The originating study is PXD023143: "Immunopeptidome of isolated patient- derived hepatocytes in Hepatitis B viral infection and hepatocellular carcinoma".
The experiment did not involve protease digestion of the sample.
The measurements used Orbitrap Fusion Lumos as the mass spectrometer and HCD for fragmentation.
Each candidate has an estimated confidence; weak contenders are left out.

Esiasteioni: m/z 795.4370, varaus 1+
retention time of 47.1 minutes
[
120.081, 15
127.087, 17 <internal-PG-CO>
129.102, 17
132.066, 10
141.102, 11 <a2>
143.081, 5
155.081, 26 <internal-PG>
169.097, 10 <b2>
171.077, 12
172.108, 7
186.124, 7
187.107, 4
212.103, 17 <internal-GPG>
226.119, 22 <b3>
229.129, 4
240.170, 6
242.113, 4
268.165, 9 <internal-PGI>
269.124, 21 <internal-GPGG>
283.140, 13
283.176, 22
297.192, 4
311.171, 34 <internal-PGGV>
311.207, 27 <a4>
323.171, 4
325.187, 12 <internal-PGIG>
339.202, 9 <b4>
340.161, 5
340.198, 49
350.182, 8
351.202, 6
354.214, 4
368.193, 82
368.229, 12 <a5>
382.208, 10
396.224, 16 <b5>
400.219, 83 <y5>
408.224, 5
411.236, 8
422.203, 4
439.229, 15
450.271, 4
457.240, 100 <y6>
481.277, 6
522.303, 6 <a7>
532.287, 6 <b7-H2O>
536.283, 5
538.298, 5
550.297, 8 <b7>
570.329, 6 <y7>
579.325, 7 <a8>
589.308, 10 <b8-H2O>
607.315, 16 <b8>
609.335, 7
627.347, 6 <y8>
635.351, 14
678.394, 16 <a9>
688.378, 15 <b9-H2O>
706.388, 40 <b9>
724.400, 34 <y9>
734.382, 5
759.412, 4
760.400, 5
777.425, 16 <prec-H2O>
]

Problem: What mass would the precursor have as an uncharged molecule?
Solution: The neutral mass is 794.430 Da, from (m/z − 1.00728) × 1.

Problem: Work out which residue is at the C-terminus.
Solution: Alanine, symbol A.

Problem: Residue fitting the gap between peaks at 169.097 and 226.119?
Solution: A residue mass of 57.021, that of glycine (G), matches the observed gap of 57.022.

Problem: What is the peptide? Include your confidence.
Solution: APGIGPGGVA, 0.99

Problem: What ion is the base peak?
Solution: The peak at m/z 457.240 is assigned to y6, which represents the last 6 residues (GPGGVA), charge 1+.

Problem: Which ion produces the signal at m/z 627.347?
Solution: The ion observed at m/z 627.347 is y8. It represents the last 8 residues (GIGPGGVA), charge 1+.